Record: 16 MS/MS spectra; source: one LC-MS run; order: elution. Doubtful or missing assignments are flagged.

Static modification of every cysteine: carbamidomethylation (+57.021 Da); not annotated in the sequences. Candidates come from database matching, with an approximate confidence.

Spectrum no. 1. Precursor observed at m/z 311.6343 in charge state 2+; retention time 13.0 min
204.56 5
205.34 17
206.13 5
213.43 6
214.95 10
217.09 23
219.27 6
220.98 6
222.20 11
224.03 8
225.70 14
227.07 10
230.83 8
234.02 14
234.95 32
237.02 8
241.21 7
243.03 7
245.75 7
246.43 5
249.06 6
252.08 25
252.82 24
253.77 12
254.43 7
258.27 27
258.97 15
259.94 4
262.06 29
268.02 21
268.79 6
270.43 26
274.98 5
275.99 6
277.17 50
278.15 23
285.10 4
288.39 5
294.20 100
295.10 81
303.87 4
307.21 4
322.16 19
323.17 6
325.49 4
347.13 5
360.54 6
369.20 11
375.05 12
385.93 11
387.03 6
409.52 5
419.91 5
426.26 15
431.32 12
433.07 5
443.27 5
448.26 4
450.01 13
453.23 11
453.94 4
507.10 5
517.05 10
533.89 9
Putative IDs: none found

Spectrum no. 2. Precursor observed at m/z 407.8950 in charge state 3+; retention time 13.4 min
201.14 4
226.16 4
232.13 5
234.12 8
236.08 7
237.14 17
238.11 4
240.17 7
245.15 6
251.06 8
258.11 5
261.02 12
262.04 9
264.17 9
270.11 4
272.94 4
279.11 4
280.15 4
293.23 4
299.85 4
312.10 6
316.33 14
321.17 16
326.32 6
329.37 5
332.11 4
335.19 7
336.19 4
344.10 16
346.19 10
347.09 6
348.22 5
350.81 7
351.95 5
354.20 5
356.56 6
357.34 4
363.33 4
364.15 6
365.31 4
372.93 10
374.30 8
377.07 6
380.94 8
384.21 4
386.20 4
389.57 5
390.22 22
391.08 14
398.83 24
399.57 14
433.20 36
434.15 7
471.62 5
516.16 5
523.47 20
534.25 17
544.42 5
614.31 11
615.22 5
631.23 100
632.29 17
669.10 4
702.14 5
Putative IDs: not identified

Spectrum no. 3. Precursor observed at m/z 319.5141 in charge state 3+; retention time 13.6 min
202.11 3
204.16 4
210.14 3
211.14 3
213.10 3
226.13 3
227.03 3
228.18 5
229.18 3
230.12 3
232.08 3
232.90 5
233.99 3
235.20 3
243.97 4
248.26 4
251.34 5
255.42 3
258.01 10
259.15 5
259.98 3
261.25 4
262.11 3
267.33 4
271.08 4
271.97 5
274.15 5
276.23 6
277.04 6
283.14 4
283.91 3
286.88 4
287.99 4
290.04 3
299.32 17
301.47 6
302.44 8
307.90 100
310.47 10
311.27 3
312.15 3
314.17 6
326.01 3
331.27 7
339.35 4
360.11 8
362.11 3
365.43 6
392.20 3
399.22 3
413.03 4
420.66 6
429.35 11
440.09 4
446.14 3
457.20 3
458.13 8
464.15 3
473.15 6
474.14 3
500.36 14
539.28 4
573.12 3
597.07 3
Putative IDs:
* VKDPADRR: high
Peak annotations:
m/z 307.90: y5++
m/z 429.35: y7++
m/z 331.27: y2
m/z 228.18: b2

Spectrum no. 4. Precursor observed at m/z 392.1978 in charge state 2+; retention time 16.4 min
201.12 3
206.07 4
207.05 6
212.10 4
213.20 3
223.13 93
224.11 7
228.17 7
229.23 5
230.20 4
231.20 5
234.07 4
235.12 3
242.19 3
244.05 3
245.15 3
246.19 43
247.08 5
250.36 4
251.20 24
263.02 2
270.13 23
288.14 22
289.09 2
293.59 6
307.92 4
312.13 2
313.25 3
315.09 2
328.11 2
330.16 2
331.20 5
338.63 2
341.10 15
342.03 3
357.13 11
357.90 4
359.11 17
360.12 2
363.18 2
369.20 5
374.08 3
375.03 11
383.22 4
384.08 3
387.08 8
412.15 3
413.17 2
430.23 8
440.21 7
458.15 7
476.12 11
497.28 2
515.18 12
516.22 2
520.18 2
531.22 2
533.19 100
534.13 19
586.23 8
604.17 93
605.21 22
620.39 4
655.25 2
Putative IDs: unassigned

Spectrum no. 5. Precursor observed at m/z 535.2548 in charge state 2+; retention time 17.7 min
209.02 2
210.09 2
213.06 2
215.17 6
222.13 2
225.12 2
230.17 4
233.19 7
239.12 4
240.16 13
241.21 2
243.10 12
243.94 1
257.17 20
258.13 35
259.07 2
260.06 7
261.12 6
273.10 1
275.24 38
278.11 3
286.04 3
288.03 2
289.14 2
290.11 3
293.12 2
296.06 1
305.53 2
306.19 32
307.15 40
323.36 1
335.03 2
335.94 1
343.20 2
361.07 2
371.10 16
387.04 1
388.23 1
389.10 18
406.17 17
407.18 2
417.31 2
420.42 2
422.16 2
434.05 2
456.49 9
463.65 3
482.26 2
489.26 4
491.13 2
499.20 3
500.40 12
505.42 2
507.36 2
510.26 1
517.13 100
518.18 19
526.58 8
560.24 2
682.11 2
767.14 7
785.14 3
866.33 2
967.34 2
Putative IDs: none found

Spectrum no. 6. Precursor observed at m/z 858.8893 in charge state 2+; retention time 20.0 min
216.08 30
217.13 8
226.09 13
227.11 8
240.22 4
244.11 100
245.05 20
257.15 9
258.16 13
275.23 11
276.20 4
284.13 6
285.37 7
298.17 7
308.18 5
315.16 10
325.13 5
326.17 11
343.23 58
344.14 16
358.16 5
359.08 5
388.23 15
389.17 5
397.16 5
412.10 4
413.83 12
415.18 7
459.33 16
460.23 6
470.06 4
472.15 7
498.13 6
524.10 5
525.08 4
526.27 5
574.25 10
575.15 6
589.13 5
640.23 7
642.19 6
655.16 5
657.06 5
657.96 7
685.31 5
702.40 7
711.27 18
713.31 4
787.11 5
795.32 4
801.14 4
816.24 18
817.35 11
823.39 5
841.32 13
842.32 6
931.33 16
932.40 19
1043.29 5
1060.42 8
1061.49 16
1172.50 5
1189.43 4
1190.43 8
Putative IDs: unknown

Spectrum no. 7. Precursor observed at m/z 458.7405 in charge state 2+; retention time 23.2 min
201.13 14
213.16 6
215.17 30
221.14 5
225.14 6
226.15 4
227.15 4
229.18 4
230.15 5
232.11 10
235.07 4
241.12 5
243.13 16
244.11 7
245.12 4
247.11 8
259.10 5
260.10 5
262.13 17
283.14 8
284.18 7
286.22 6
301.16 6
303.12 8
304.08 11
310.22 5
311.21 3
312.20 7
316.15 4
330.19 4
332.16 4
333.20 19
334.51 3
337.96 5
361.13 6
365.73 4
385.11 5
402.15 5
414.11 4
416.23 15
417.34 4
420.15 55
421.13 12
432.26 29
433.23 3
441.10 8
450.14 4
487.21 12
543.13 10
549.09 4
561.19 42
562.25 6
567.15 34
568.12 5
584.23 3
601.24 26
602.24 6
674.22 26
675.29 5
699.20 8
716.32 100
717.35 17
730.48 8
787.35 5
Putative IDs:
* ELIEAEGR: fairly high
Peak annotations:
m/z 561.19: y5
m/z 215.17: a2
m/z 432.26: y4
m/z 674.22: y6
m/z 243.13: b2
m/z 232.11: y2
m/z 543.13: y5-H2O
m/z 225.14: b2-H2O
m/z 562.25: y5 M+1
m/z 361.13: y3
m/z 675.29: y6 M+1
m/z 787.35: y7
m/z 414.11: y4-H2O
m/z 433.23: y4 M+1

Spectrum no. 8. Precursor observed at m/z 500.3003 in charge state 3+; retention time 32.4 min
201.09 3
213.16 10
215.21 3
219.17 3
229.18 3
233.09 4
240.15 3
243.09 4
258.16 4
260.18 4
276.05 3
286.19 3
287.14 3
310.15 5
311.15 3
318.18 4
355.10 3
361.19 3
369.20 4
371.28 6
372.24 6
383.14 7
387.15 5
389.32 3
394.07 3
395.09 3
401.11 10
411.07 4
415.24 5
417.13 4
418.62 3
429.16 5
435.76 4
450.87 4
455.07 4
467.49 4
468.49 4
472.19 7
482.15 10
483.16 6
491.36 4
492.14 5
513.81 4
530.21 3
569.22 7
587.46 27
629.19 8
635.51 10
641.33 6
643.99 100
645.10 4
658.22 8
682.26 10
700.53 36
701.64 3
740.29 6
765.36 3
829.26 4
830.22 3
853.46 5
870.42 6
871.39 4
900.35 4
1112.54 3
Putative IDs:
* VLLFRPDQNIKR: high
Peak annotations:
m/z 643.99: y10++
m/z 700.53: y11++
m/z 587.46: y9++
m/z 213.16: b2
m/z 629.19: b5
m/z 658.22: y5
m/z 870.42: y7
m/z 387.15: y6++
m/z 513.81: y8++
m/z 871.39: y7 M+1
m/z 435.76: y7++
m/z 530.21: y4

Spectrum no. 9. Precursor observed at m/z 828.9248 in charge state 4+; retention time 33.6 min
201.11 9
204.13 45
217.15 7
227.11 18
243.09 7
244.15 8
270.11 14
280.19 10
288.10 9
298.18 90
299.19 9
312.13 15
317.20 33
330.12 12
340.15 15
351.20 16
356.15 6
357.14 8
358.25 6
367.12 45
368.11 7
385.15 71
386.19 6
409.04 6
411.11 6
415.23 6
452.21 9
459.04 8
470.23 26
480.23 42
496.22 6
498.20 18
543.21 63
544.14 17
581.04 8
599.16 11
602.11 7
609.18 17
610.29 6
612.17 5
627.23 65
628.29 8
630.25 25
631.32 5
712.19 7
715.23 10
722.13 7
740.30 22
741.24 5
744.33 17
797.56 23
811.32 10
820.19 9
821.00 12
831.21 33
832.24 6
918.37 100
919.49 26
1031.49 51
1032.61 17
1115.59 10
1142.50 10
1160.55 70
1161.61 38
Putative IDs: no confident match

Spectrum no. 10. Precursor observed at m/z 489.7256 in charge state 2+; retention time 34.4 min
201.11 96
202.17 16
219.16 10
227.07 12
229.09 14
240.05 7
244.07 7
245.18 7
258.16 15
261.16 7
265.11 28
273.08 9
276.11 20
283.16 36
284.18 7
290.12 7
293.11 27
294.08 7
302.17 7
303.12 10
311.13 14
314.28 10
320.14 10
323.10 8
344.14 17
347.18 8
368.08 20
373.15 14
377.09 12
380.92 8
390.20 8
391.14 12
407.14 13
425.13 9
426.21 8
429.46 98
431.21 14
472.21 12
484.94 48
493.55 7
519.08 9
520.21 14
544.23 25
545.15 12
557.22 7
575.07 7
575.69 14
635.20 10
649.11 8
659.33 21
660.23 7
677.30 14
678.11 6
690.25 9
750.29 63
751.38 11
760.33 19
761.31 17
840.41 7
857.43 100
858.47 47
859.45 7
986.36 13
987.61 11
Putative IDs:
* DIDDLMEK: fairly high
Peak annotations:
m/z 201.11: a2
m/z 750.29: y6
m/z 544.23: a5
m/z 276.11: y2
m/z 344.14: b3
m/z 258.16: y2-H2O
m/z 520.21: y4
m/z 229.09: b2
m/z 407.14: y3
m/z 751.38: y6 M+1
m/z 635.20: y5

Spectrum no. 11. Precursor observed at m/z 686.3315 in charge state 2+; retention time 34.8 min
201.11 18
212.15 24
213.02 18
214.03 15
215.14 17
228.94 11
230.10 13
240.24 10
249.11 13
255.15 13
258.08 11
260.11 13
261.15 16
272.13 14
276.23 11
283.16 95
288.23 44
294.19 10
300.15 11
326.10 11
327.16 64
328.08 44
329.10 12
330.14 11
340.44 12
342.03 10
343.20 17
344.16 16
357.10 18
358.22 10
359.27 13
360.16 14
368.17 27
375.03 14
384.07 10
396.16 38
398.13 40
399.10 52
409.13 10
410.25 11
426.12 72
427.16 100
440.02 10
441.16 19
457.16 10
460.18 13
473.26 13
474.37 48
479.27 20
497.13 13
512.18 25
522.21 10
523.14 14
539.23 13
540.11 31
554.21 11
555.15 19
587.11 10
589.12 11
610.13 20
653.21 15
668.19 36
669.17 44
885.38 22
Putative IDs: unknown

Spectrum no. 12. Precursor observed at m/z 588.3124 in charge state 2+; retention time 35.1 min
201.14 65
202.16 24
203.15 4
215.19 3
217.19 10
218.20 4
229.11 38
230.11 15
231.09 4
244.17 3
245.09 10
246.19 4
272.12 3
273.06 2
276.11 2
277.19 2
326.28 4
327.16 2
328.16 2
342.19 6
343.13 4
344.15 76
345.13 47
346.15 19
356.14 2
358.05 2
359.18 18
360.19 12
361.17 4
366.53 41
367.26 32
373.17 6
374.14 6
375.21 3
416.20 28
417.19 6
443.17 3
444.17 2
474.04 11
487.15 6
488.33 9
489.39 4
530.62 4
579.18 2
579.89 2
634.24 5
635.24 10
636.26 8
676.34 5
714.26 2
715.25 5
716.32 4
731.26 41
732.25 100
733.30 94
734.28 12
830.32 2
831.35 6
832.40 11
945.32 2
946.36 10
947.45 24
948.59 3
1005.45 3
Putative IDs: no reliable match

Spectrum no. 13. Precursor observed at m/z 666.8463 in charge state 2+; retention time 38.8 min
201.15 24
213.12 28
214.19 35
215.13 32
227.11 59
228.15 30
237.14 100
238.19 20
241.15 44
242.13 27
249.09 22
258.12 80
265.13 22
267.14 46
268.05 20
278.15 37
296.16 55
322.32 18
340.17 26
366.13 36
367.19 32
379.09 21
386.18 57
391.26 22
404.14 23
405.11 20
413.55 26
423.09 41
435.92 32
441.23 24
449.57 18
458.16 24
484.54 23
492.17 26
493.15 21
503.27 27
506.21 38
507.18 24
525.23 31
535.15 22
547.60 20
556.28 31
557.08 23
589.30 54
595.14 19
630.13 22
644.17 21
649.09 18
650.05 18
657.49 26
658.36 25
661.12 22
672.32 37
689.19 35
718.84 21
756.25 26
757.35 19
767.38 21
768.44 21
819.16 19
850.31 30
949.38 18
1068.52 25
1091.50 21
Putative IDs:
* QLAAVLNMSEEK: low
Peak annotations:
m/z 296.16: b3-NH3
m/z 366.13: b4-H2O
m/z 214.19: a2
m/z 850.31: y7
m/z 492.17: y4
m/z 1091.50: y10
m/z 949.38: y8

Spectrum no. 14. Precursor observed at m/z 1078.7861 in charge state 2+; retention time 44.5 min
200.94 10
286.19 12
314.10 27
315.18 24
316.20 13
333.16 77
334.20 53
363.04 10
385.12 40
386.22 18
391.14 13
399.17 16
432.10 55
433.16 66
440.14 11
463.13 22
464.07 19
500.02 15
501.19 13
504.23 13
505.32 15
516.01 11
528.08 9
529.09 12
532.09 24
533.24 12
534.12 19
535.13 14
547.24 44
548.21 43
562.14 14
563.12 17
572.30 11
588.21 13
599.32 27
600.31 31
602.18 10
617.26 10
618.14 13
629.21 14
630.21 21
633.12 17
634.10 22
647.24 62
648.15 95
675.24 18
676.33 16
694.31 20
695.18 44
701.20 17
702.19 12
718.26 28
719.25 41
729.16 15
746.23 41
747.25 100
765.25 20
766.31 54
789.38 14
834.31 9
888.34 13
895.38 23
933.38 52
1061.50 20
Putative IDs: not identified

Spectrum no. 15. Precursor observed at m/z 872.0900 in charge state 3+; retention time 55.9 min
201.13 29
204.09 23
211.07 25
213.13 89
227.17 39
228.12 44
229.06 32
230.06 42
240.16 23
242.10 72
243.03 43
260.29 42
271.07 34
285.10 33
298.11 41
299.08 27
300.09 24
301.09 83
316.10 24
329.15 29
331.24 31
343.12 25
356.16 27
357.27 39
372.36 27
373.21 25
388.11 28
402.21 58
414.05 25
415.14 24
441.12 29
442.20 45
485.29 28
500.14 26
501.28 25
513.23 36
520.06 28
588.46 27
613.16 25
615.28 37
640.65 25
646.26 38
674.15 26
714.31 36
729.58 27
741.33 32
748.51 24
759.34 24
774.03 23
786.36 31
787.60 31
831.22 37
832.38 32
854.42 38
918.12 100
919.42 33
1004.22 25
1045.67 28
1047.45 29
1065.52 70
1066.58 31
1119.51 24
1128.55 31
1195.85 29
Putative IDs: unidentified

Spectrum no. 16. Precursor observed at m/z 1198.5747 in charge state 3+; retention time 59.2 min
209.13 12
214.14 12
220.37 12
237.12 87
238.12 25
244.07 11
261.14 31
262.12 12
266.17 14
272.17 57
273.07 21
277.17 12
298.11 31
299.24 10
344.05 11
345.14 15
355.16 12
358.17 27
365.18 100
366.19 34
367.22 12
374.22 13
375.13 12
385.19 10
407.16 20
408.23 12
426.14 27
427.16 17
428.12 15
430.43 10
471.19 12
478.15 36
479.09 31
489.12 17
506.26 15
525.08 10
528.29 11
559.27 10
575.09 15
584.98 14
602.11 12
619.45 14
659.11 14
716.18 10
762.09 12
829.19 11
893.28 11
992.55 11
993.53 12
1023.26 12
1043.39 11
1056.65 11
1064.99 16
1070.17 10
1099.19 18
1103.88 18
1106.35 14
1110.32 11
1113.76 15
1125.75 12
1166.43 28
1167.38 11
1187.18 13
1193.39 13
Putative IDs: no reliable match

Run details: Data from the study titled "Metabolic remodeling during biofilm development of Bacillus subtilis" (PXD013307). Species of origin: Bacillus subtilis subsp. subtilis NCIB 3610 = ATCC 6051 = DSM 10. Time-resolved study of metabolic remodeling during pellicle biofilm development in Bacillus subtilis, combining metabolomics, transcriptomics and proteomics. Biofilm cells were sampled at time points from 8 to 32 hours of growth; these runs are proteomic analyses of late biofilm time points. Recorded for this sample: strain: NCIB 3610; material: pellicle biofilm cells; time: 32 h. Digest: trypsin. Fragmentation = HCD. Fragments were measured at unit resolution, so match them within 0.5 m/z.